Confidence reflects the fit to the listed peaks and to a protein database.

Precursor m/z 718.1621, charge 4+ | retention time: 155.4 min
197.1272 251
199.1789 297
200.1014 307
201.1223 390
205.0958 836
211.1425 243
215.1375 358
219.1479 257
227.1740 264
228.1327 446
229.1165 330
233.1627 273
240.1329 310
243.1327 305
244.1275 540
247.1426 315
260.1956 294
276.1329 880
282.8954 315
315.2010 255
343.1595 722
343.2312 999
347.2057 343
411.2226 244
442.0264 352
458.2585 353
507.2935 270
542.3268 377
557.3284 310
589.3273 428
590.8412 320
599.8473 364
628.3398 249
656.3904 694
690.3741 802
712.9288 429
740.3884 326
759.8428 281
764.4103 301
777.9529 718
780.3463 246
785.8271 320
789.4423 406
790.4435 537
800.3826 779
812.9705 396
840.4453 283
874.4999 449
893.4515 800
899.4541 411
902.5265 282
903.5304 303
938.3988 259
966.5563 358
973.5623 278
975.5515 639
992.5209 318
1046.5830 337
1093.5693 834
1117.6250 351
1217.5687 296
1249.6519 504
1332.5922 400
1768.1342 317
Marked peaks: 244.1275: int. AAT, 343.2312: y3, 411.2226: int. VDPV, 458.2585: y4, 557.3284: y5, 590.8412: b11-H2O++, 599.8473: b11++, 656.3904: b12++, 712.9288: b13++, 812.9705: b15++, 874.4999: y8, 975.5515: y9, 1046.5830: y10, 1117.6250: y11
Likeliest peptide: RGFIKPEVALSLLEAQAATGFIVDPVK, fairly confident, 90%
Calculated monoisotopic mass: 2868.6113 Da
Error: +2.8 ppm
Intensity explained: 24%
Cleavages seen: 11 of 26
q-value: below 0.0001
Observed mass: 2868.619 Da

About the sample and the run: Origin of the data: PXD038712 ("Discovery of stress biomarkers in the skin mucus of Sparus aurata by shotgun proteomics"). Species of origin: Sparus aurata. Recorded for this sample: material: skin mucus; treatment: hypoxia. Proteins were cut into peptides with trypsin. Mass spectrometer: Q Exactive.